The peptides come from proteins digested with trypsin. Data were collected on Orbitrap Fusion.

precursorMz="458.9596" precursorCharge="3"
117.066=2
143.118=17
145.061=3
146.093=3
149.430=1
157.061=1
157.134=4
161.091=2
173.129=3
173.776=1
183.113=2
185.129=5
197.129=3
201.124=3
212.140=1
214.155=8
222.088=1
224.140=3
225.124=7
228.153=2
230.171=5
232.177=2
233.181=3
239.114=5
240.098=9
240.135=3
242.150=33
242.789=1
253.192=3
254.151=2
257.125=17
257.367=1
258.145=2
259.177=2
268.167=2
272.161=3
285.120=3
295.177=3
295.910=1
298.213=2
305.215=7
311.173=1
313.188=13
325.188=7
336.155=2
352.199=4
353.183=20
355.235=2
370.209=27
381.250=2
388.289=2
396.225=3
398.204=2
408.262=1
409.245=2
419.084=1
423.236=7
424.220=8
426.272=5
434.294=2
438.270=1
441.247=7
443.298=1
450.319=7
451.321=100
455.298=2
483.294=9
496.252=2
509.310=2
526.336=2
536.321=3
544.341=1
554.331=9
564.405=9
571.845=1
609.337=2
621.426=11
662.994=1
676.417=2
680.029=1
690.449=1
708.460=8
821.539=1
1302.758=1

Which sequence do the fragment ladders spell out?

The neutral mass calculated from the precursor m/z 458.9596 and charge 3+ is 1373.857 Da.

Stepping through the y ions from the C-terminus, beginning from water plus a proton (19.018):
y1 451.321: +432.303 = K(+304.21)
y2 564.405: +113.084 = L/I
y3 621.426: +57.021 = G
y4 708.460: +87.034 = S
y5 821.539: +113.079 = L/I
Whole peptide (MH+) minus the last y ion: 553.33 = a gap, not read here

b series, reading in from the N-terminus, initial value a proton (1.007):
b2 242.150: +241.143 = a gap that could be L/I + Q
b3 370.209: +128.059 = Q
b4 483.294: +113.085 = L/I
b5 554.331: +71.037 = A

These steps get as far as <241.143>QLALSGLK(tmtpro), leaving the gaps open. L = Leu or Ile.

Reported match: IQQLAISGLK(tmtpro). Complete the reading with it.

241.143: IQ, 241.143 by calculation
Peptide mass: 1373.857 Da (calculated).

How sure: near certain, 99%
Fragment assignments: 451.321: y1, 564.405: y2, 621.426: y3, 708.460: y4, 821.539: y5, 242.150: b2, 370.209: b3, 483.294: b4, 554.331: b5, 434.294: y1-17, 690.449: y4-18, 224.140: b2-18, 225.124: b2-17, 352.199: b3-18, 353.183: b3-17, 536.321: b5-18, 214.155: a2, 455.298: a4, 526.336: a5, 117.066: int. SG-28, 145.061: int. SG, 157.134: int. LA-28, 173.129: int. IS-28, 183.113: int. IS-18, 185.129: int. LA, 201.124: int. IS, 240.135: int. ISG-18, 254.151: int. AIS-18, 257.125: int. QQ, 258.145: int. ISG, 272.161: int. AIS, 298.213: int. LAI, 313.188: int. QLA, 426.272: int. QLAI, 441.247: int. QQLA, 305.215: tag ion